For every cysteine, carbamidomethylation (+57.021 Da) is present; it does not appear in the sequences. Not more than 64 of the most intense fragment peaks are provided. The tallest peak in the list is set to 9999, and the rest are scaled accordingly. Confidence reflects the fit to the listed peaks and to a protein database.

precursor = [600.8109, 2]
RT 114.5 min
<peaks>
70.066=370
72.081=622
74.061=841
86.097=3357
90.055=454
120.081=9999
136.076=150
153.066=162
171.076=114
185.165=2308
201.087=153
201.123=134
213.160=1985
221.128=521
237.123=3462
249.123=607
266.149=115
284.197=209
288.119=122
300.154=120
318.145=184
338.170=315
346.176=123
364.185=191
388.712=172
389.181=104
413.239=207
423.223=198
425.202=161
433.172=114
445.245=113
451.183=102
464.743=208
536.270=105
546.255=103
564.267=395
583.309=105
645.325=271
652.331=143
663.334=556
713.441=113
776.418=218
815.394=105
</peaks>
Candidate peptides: {"IVAESYLSTFA": "confident, 99%"}
Modified residues: none
Molecular formula: C56H85N11O18
Error: -0.1 ppm
Cleavages seen: 8 of 10
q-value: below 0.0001
From protein: Actin-related protein 2/3 complex subunit 4 (CNAG_01147, J9VL82)
Organism: Cryptococcus neoformans
Precursor neutral mass: 1199.607 Da
Residues the ladder does not order: I1-V2, S5-Y6
Assignments: imm. F = 120.08 | y2 = 237.12 | imm. L/I = 86.10 | a2 = 185.17 | b2 = 213.16 | imm. T = 74.06 | imm. V = 72.08 | int TF = 249.12 | b6 = 663.33 | int TF-CO = 221.13 | y1 = 90.06 | y3 = 338.17 | b6-H2O = 645.33 | b7 = 776.42 | b3 = 284.20 | b4 = 413.24 | int SYL = 364.19 | y4 = 425.20 | int AE = 201.09 | imm. Y = 136.08 | int LS = 201.12 | int SYL-H2O = 346.18 | int AES = 288.12 | int VAE = 300.15 | int AESY = 451.18

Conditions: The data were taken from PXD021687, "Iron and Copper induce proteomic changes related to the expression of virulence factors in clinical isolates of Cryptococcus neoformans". Derived from Cryptococcus neoformans VNI. The sample: strain: clinical isolate 2807 (VNI); material: cytoplasmic protein extract of yeast cells; medium: minimal medium. For digestion, trypsin was used. Analysis was carried out on Q Exactive HF.